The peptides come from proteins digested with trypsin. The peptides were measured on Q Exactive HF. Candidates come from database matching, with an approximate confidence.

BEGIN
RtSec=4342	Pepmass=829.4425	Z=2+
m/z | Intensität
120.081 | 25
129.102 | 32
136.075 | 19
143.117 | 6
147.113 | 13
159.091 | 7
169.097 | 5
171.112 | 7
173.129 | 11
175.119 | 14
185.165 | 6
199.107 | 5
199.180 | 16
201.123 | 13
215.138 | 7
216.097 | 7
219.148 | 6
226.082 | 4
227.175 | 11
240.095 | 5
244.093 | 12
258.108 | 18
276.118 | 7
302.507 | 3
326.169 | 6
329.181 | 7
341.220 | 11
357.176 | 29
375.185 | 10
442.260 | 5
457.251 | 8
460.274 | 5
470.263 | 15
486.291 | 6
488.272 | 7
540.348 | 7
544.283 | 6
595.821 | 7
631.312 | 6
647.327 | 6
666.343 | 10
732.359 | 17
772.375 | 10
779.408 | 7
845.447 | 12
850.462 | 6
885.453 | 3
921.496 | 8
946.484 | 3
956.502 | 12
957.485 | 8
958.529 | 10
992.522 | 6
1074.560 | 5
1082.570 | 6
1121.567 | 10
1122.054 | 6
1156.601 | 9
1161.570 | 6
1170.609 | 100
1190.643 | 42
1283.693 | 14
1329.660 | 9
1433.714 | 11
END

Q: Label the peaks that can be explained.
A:
| m/z | ion |
|---|---|
| 175.119 | y1 +R |
| 457.251 | y4 +PGQ |
| 544.283 | y5 +S |
| 631.312 | y6 +S |
| 732.359 | y7 +T |
| 845.447 | y8 +L |
| 958.529 | y9 +L |
| 1170.609 | y11 +PD |
| 1283.693 | y12 +L |
| 276.118 | b3 +TSS |
| 375.185 | b4 +V |
| 488.272 | b5 +L |
| 258.108 | b3-H2O |
| 357.176 | b4-H2O |
| 470.263 | b5-H2O |
| 460.274 | a5 |
| 326.169 | int. LPD |

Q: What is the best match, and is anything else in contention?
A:
1. TSSVLPDLLTSSPGQR, almost certain

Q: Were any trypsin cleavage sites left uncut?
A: None present.

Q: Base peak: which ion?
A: That peak, m/z 1170.609, is y11: the last 11 residues (PDLLTSSPGQR), charge 1+.

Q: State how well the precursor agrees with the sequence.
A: Since the calculated m/z is 829.4414, the error works out to +1.3 ppm.